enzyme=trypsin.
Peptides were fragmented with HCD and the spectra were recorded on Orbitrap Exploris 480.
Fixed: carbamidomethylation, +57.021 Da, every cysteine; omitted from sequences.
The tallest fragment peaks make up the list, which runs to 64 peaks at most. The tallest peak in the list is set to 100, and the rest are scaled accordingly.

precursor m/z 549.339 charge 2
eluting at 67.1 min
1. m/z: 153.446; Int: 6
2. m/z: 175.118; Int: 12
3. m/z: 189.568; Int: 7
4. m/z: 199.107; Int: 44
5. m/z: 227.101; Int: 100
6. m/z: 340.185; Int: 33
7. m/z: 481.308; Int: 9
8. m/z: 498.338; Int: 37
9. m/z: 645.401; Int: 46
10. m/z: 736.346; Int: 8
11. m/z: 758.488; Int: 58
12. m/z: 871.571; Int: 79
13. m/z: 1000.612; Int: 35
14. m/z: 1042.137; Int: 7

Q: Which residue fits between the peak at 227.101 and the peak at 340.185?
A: The gap comes to 113.084. The residue that fits is leucine or isoleucine (L/I), residue mass 113.084.

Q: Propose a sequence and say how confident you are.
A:
1. PEIIFPLLR	99%

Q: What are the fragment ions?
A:
| m/z | ion |
|---|---|
| 175.118 | y1 |
| 498.338 | y4 |
| 645.401 | y5 |
| 758.488 | y6 |
| 871.571 | y7 |
| 1000.612 | y8 |
| 227.101 | b2 |
| 340.185 | b3 |
| 481.308 | y4-NH3 |
| 199.107 | a2 |

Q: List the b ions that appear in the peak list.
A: b2 and b3.

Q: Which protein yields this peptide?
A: COP9 signalosome complex subunit 3 (csn-3, Q9N425), residues 132 to 140.